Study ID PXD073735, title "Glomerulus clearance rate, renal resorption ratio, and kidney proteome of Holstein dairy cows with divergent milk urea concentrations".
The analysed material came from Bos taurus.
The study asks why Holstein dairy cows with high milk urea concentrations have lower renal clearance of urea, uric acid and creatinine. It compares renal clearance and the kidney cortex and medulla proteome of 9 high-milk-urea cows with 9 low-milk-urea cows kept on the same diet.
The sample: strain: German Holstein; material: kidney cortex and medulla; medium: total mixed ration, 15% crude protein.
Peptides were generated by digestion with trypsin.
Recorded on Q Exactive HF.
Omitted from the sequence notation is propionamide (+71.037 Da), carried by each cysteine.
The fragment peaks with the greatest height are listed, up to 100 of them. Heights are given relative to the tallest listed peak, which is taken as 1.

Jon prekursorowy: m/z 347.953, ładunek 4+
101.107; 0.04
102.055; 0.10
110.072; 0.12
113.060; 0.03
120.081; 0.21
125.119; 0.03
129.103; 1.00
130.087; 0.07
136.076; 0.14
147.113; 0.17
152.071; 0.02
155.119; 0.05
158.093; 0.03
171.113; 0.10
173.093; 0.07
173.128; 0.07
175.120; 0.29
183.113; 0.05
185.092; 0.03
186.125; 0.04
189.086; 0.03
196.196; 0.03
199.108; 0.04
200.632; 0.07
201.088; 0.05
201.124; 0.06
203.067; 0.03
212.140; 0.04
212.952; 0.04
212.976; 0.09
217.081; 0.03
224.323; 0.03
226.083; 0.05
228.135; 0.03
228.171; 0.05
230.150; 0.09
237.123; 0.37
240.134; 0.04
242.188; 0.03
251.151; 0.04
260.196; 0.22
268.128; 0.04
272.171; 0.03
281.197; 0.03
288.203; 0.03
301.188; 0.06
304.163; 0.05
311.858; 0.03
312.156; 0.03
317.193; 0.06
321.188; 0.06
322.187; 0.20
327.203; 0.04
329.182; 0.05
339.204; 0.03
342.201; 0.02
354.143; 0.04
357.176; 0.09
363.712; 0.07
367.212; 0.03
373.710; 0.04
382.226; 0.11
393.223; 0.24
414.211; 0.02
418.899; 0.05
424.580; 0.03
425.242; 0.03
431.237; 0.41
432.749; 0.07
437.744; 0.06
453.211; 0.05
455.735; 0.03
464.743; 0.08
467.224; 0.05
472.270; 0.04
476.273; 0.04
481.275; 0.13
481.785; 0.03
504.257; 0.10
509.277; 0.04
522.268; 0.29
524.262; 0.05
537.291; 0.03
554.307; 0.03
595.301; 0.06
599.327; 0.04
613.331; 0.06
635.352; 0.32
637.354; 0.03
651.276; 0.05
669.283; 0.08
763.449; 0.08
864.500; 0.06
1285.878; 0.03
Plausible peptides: {"VKAEPTKIEAFR": 0.99}
Chemical formula: C63H105N17O18; Calculated monoisotopic mass: 1387.7823 Da; Measured neutral mass: 1387.783 Da
Peak assignments: 101.107 imm K; 102.055 imm E; 120.081 imm F; 158.093 y1-NH3; 175.120 y1; 228.171 b2; 281.197 b3-H2O; 321.188 y8 3+; 322.187 y2; 327.203 PTK internal; 329.182 KAE internal; 373.710 y6-NH3 2+; 382.226 y6 2+; 393.223 y3; 432.749 y7 2+; 472.270 y8-H2O 2+; 481.275 y8 2+; 504.257 y4-H2O; 522.268 y4; 537.291 y9-NH3 2+; 599.327 b11-NH3 2+; 635.352 y5; 763.449 y6; 864.500 y7